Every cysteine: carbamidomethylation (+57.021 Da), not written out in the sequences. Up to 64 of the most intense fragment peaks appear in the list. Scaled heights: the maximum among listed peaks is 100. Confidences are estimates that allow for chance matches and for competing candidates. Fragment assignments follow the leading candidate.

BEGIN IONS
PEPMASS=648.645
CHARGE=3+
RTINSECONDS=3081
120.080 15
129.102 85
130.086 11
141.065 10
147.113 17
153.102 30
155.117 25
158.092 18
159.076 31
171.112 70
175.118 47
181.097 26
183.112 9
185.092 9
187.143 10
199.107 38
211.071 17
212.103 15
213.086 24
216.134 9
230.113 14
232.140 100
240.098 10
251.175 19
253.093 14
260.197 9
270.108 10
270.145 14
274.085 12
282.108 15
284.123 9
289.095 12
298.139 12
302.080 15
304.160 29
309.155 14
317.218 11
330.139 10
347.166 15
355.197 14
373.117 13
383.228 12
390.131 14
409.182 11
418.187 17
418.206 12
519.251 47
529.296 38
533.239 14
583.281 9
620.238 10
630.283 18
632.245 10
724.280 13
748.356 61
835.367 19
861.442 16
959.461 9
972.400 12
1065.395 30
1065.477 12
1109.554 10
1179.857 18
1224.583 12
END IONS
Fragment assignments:
ion	m/z
y1	175.118
y2	232.140
y3	347.166
y4	418.206
y5	519.251
y7	748.356
y8	861.442
y10	1109.554
y11	1224.583
b2	199.107
b5	583.281
b7	835.367
b7^2	418.187
y1-17	158.092
y3-17	330.139
y6-17	630.283
b2-18	181.097
b3-18	309.155
b7-18^2	409.182
b9-18	1065.477
b9-18^2	533.239
a2	171.112
internal TQ-18	212.103
internal TQ	230.113
internal HD	253.093
F immonium	120.080
Peptide call: [+26.0157]-ATQQQHDFTLTQTADGR, probability 90%
Backbone bonds with an ion: 11 of 16
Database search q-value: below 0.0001
Source protein: DNA-dependent protein kinase catalytic subunit (PRKDC, P78527)
Location: 2637-2653
Residues whose order the peaks leave open: A1-T2, F8-T9, T11-Q12

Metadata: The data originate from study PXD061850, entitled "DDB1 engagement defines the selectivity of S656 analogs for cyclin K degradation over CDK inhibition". Sample from Homo sapiens. Recorded for this sample: strain: OCI-AML5; material: cells. Proteins were subjected to digestion with trypsin. Precursors were fragmented using HCD; instrument: Q Exactive HF.